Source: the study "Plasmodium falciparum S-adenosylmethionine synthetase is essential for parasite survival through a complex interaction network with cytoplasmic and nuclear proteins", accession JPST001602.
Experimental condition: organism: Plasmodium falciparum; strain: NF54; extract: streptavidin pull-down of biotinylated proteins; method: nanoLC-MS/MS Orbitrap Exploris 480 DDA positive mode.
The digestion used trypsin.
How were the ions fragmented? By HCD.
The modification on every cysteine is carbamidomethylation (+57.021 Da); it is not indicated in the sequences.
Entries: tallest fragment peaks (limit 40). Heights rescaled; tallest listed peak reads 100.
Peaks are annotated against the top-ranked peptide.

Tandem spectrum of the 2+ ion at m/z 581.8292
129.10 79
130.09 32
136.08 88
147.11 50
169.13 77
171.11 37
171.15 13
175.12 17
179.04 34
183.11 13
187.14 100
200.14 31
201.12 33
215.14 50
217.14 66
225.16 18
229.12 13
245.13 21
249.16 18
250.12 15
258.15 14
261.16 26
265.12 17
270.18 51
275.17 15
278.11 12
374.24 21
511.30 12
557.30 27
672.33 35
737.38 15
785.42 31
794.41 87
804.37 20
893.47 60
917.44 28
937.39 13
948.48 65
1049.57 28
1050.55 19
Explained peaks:
| m/z | ion |
|---|---|
| 147.11 | y1 |
| 275.17 | y2 |
| 374.24 | y3 |
| 737.38 | y6 |
| 794.41 | y7 |
| 893.47 | y8 |
| 1049.57 | y10 |
| 171.11 | b2 |
| 270.18 | b3 |
| 129.10 | y1-H2O |
| 130.09 | y1-NH3 |
| 258.15 | y2-NH3 |
Best candidate: IGVVGSEFVQK
P(correct): 99%
Share of listed intensity explained: 35%; Bonds covered: 8 of 10; Specificity: one end was not made by the enzyme